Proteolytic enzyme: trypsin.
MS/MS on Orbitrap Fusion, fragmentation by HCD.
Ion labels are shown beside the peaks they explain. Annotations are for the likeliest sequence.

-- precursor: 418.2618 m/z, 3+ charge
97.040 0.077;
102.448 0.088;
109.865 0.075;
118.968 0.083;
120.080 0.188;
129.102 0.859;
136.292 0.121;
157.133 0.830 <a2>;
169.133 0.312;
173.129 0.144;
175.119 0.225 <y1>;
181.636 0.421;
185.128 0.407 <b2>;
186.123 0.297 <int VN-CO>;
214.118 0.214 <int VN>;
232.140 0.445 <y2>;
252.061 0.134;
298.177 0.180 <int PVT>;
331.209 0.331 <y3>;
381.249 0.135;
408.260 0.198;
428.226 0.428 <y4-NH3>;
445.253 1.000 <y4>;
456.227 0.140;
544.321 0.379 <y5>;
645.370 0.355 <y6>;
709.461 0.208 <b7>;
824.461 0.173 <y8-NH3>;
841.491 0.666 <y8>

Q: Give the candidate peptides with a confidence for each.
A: ALVKPVTVNVGR
Match confidence: 99%

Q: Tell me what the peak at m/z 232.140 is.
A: That peak, m/z 232.140, is y2: the last 2 residues (GR), charge 1+.

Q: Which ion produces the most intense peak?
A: The signal at m/z 445.253 is annotated y4: the last 4 residues (NVGR), charge 1+.